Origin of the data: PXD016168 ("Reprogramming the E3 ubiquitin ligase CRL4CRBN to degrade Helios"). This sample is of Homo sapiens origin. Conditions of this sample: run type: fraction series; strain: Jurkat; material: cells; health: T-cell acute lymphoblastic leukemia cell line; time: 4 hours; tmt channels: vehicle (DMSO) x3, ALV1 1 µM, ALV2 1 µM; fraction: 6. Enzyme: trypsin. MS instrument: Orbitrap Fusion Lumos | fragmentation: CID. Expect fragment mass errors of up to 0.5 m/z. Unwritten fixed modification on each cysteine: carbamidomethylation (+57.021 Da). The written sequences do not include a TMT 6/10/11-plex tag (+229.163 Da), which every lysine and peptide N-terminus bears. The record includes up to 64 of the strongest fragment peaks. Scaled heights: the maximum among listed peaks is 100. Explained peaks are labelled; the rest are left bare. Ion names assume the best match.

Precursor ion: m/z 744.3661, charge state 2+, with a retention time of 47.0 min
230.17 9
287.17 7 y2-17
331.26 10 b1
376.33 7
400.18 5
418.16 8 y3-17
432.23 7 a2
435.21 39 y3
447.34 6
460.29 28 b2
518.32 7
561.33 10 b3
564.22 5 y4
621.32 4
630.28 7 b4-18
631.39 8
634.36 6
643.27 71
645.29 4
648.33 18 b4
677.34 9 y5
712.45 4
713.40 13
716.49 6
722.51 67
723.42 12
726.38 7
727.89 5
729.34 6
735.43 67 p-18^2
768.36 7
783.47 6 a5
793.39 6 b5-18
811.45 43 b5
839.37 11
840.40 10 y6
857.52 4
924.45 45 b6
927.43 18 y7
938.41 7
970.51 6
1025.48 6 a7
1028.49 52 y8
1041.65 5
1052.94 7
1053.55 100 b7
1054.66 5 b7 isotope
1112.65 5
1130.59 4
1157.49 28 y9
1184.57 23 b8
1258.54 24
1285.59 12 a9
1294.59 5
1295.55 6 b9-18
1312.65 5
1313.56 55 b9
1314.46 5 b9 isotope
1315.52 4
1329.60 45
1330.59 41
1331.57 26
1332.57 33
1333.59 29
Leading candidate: TETSYLEMER - near certain, 99%
Modified residues: only the fixed ones
Theoretical neutral mass: 1486.7176 Da
Explained intensity: 55%
Backbone bonds with an ion: 9 of 9
Protein match: Histone-lysine N-methyltransferase SETD2 (SETD2, Q9BYW2)
Location: 497-506
Protein's organism: Homo sapiens
Observed mass: 1486.718 Da